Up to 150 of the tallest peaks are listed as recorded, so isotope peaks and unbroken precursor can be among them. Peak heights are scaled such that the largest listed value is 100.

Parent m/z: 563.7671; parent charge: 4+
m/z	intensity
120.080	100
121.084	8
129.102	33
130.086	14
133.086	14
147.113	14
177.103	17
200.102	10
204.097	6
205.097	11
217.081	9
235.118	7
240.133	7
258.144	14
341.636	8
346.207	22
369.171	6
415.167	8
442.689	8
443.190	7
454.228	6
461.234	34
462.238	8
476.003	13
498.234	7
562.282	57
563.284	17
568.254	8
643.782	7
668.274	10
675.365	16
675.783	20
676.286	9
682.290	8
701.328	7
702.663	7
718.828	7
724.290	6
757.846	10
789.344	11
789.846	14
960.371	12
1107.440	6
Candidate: FGPHQDM(+15.99)MFKDLNLTDAQK
Confidence in the match: favoured
Also possible: FGPHQDMM(+15.99)FKDLNLTDAQK - outside chance
Species: Escherichia coli
Precursor neutral mass: 2251.039 Da
Assignments, taking the likeliest candidate:
y1	147.113
y3	346.207
y4	461.234
y6	675.365
b2	205.097
b6	682.290
b7²⁺	415.167
b8	960.371
b9	1107.440
b11²⁺	675.783
b13²⁺	789.344
y1-H2O	129.102
y1-NH3	130.086
y2-NH3	258.144
a2	177.103
int AQ	200.102
int TD	217.081
int PH	235.118
imm(F)	120.080
imm(F)+i	121.084
y4+i	462.238
b11²⁺+i	676.286
b13²⁺+i	789.846

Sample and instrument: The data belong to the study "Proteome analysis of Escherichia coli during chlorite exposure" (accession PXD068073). The analysed material came from Escherichia coli. Digestion: trypsin. Mass spectrometer used: Orbitrap Astral.